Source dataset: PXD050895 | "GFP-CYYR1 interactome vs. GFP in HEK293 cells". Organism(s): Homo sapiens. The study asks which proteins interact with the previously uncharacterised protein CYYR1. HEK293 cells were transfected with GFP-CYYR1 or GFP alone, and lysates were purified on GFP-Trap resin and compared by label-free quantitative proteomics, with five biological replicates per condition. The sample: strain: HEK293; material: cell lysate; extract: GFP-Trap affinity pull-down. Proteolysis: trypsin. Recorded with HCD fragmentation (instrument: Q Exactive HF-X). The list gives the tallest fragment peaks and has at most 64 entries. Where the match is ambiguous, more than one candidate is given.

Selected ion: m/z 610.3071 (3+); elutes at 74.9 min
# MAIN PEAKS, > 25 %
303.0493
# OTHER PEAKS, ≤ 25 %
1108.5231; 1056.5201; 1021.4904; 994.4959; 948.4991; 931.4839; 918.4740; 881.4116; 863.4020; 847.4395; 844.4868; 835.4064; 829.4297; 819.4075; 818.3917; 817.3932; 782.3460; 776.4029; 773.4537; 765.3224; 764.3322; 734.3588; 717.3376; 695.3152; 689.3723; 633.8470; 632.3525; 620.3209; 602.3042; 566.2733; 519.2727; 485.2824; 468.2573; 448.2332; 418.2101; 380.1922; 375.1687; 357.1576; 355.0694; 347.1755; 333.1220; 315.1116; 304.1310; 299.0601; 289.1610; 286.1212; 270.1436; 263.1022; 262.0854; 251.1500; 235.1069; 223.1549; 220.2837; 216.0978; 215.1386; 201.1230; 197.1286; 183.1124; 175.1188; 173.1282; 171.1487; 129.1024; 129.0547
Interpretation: HIEWESVLTNTAGCLR
Certainty: 0.99
Monoisotopic mass: 1827.8938 Da
Mass error: +3.1 ppm
Organism: Homo sapiens
Observed mass: 1827.899 Da
Order not shown by the fragments: H1-I2, G13-L15
Marked peaks: 175.1188 (y1); 223.1549 (a2); 251.1500 (b2); 333.1220 (int TAGC); 380.1922 (b3); 418.2101 (y8^2); 448.2332 (y4); 519.2727 (y5); 566.2733 (b4); 602.3042 (y6-H2O); 620.3209 (y6); 695.3152 (b5); 717.3376 (y7-NH3); 734.3588 (y7); 764.3322 (b6-H2O); 782.3460 (b6); 817.3932 (y8-H2O); 818.3917 (y8-NH3); 835.4064 (y8); 863.4020 (b7-H2O); 881.4116 (b7); 948.4991 (y9); 994.4959 (b8)